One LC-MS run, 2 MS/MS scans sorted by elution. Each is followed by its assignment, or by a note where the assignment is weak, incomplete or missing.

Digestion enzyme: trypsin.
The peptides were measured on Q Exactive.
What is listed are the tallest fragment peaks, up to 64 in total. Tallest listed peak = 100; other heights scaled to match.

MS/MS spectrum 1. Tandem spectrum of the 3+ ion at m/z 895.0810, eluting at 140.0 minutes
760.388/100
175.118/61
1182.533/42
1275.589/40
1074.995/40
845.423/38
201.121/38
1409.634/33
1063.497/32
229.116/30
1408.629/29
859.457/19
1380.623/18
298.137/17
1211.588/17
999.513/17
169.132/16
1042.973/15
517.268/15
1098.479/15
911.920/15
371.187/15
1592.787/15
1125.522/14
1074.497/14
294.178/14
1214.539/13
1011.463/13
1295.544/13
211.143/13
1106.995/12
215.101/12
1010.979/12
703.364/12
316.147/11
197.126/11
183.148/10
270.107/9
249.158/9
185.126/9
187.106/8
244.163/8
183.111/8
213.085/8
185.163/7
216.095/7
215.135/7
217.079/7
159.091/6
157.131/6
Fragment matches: 175.118 (y(1)+), 517.268 (y(4)+), 703.364 (y(6)+), 760.388 (y(7)+), 859.457 (y(8)+), 1275.589 (y(12)+), 1214.539 (y(22)++), 371.187 (b(4)+), 1295.544 (b(12)+), 1408.629 (b(13)+), 999.513 (y(10)-CH4SO+), 1211.588 (y(12)-CH4SO+), 1182.533 (y(22)-CH4SO++), 270.107 (internal PDG), 1409.634 (b(13)+ iso1)
Best match: AALDTGAFDTFYLPDGM[+15.9949]VGSVLNDR + a sodium ion in place of a proton (+21.982 Da) (site open) 0.40

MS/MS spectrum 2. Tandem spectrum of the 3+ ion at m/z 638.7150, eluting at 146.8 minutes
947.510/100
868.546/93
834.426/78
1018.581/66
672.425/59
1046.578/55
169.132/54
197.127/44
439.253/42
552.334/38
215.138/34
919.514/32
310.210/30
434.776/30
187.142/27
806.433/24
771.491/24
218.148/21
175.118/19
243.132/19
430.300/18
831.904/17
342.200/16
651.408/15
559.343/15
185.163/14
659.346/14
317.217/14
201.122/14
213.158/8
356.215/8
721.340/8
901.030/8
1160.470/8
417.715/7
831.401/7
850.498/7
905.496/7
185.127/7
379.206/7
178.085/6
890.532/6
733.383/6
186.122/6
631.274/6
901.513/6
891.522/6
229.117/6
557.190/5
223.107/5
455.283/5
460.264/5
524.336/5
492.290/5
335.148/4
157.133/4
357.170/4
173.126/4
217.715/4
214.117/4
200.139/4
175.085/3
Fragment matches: 218.148 (y(2)+), 317.217 (y(3)+), 430.300 (y(4)+), 559.343 (y(5)+), 672.425 (y(6)+), 771.491 (y(7)+), 868.546 (y(8)+), 434.776 (y(8)++), 850.498 (y(15)++), 215.138 (b(2)+), 834.426 (b(7)+), 947.510 (b(8)+), 1046.578 (b(9)+), 200.139 (y(2)-H2O+), 201.122 (y(2)-NH3+), 197.127 (b(2)-H2O+), 310.210 (b(3)-H2O+), 187.142 (a(2)+), 806.433 (a(7)+), 919.514 (a(8)+), 1018.581 (a(9)+), 185.163 (internal LV-CO), 213.158 (internal LV), 243.132 (internal LE), 342.200 (internal VLE), 356.215 (internal LEL), 439.253 (internal PVLE), 455.283 (internal VLEL), 552.334 (internal PVLEL), 651.408 (internal PVLELV)
Best match: ITLVQQELVPVLELVAK, carrying a sodium ion in place of a proton (+21.982 Da) at an undetermined site 0.90